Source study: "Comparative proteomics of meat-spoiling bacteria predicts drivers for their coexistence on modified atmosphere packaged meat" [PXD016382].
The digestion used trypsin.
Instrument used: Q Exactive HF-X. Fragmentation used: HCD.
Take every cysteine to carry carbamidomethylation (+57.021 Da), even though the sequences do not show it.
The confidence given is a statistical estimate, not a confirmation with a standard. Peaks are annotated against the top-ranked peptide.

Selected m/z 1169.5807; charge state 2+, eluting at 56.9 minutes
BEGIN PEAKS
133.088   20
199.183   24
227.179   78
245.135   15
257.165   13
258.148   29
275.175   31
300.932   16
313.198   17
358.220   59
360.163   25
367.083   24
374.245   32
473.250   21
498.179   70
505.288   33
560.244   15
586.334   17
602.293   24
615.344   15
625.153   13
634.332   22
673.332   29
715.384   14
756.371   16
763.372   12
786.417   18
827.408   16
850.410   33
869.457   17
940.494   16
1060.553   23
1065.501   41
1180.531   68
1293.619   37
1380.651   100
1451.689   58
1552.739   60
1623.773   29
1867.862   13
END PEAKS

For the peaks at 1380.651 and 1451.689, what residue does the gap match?
Taking the difference yields 71.038, in agreement with alanine (A), residue mass 71.037.

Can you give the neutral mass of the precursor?
The neutral mass is 2337.147 Da, from (m/z − 1.00728) × 2.

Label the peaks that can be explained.
275.175 (y(2) +QK), 374.245 (y(3) +V), 505.288 (y(4) +M), 634.332 (y(5) +E), 763.372 (y(6) +E), 850.410 (y(7) +S), 1065.501 (y(9) +SQ), 1180.531 (y(10) +D), 1293.619 (y(11) +L), 1380.651 (y(12) +S), 1451.689 (y(13) +A), 1552.739 (y(14) +T), 1623.773 (y(15) +A), 1867.862 (y(17) +DE), 227.179 (b(2) +IL), 358.220 (b(3) +M), 586.334 (b(5) +LD), 715.384 (b(6) +E), 786.417 (b(7) +A), 257.165 (y(2)-H2O), 258.148 (y(2)-NH3), 869.457 (b(8)-H2O), 940.494 (b(9)-H2O), 199.183 (a(2)), 245.135 (internal LM), 360.163 (internal MLD), 473.250 (internal LMLD)

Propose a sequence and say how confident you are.
ILMLDEATASLDSQSEEMVQK
Confidence in the match: 99%
Alternatives: none close

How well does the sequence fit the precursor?
Error in ppm: +16.6 (calculated m/z 1169.5613).

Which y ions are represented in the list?
y2, y3, y4, y5, y6, y7, y9, y10, y11, y12, y13, y14, y15 and y17.